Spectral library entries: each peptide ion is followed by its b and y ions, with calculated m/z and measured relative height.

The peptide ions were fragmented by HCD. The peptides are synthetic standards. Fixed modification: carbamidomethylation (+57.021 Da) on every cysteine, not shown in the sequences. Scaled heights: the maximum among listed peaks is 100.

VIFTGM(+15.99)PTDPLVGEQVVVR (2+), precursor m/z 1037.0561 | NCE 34
- 175.119:44 [y1]
- 213.160:3 [b2]
- 274.187:2 [y2]
- 786.447:5 [y7]
- 1095.652:15 [y10]
- 1408.779:8 [y13]
- 1601.788:100 [b15]

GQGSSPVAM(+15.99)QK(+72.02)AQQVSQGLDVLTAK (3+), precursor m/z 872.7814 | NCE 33
- 147.113:34 [y1]
- 186.087:25 [b2]
- 218.150:18 [y2]
- 243.109:16 [b3]
- 319.198:28 [y3]
- 330.141:7 [b4]
- 417.173:12 [b5]
- 432.282:31 [y4]
- 531.350:23 [y5]
- 580.274:13 [b11^2]
- 613.294:18 [b7]
- 646.377:16 [y6]
- 759.461:12 [y7]
- 816.483:55 [y8]
- 944.541:9 [y9]
- 1031.573:100 [y10]
- 1100.586:17 [y20^2]
- 1130.642:42 [y11]
- 1159.541:14 [b11]
- 1230.578:13 [b12]
- 1258.700:13 [y12]
- 1386.759:7 [y13]
- 1457.796:8 [y14]

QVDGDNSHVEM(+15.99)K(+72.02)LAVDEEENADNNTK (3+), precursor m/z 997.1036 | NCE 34
- 147.113:44 [y1]
- 181.605:27 [y3^2]
- 228.134:32 [b2]
- 248.160:30 [y2]
- 343.161:17 [b3]
- 362.203:30 [y3]
- 476.246:68 [y4]
- 591.273:52 [y5]
- 662.310:38 [y6]
- 776.353:49 [y7]
- 905.396:51 [y8]
- 1163.481:20 [y10]
- 1228.490:100 [b11]
- 1278.508:52 [y11]
- 1377.576:25 [y12]
- 1448.614:26 [y13]

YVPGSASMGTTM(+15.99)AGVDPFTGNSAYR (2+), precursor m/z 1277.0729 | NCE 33
- 175.119:8 [y1]
- 338.182:3 [y2]
- 409.219:2 [y3]
- 496.251:5 [y4]
- 667.316:11 [y6]
- 768.363:9 [y7]
- 1012.485:100 [y9]
- 1127.512:20 [y10]
- 1146.007:7 [y23^2]
- 1226.580:3 [y11]
- 1283.601:16 [y12]
- 1354.639:11 [y13]
- 1501.674:3 [y14]
- 1760.791:5 [y17]
- 1978.863:2 [y19]